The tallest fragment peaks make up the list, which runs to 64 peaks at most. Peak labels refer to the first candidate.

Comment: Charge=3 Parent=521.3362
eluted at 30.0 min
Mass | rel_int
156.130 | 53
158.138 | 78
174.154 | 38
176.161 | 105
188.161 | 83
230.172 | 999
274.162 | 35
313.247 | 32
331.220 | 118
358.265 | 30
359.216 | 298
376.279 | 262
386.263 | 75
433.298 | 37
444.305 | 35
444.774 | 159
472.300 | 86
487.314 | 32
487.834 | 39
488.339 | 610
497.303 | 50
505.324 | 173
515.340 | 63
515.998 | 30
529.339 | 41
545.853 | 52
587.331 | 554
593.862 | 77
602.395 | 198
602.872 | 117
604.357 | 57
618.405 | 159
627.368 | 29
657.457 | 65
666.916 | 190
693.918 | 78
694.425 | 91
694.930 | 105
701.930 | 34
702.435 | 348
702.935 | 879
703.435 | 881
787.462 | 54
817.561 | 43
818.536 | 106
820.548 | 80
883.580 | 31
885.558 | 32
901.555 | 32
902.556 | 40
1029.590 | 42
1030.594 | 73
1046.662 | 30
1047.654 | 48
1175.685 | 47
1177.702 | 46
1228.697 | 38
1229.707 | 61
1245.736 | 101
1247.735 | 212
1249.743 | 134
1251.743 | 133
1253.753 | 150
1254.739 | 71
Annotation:
230.17,tag ion
488.34,y4^2
587.33,b3
359.22,b1
376.28,y1
602.40,y6^2
505.32,y2
618.41,y3
331.22,a1
472.30,b2
593.86,b6^2
545.85,y5^2
529.34,b5^2
444.31,a2
487.31,y2-H2O
Candidates:
1) (tmt)-ELDK(tmt)LEK(tmt): high
PTMs: a TMT 6/10/11-plex tag on the N-terminus, a TMT 6/10/11-plex tag on K4 and a TMT 6/10/11-plex tag on K7
Molecular formula: C62[13C]12H127N12[15N]3O20
Monoisotopic mass: 1560.9695 Da
Intensity explained: 41%
Backbone bonds with an ion: 6 of 6
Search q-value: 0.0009
Observed mass: 1560.987 Da

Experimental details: The digestion used trypsin. For these spectra the fragmentation method was HCD.